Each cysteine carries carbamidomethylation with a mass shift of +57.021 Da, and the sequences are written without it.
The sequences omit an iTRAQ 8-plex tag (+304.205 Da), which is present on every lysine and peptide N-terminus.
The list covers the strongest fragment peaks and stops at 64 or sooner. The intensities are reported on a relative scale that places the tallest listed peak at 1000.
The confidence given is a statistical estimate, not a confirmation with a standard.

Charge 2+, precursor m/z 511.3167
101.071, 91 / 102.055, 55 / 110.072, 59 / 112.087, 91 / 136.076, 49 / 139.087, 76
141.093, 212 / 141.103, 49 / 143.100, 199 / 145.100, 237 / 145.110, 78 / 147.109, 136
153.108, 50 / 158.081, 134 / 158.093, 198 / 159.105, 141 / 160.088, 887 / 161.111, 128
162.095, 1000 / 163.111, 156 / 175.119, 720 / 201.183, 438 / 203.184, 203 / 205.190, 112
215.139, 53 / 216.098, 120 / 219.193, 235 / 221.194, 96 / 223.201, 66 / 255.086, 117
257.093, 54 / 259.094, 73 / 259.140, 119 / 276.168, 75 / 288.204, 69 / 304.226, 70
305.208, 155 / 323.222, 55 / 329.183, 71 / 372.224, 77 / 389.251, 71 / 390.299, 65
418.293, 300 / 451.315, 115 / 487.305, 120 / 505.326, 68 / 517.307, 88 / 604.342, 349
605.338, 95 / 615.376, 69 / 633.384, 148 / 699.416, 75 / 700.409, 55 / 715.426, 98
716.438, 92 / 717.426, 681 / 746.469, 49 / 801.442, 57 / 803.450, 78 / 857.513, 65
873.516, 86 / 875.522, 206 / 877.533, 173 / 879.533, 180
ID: LSGATIR
Reliability: fairly high
Alternative assignments: none
PTMs: only the fixed ones | Molecular formula: C37[13C]7H80N13[15N]O13 | Mass error: -4.5 ppm | Cleavages seen: 5 of 6 | Measured neutral mass: 1020.619 Da | Residues whose order the peaks leave open: G3-A4
Ions assigned: 175.12 y1, 288.20 y2, 389.25 y3, 517.31 y5, 604.34 y6, 418.29 b1, 505.33 b2, 633.38 b4, 158.09 y1-NH3, 372.22 y3-NH3, 615.38 b4-H2O, 390.30 a1, 216.10 int(SGA), 112.09 imm. R-NH3

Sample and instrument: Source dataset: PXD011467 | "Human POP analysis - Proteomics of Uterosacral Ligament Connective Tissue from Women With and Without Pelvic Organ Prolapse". The sample under study is from Homo sapiens. Recorded for this sample: material: uterosacral ligament connective tissue. Digestion was done with trypsin. Instrument = Q Exactive.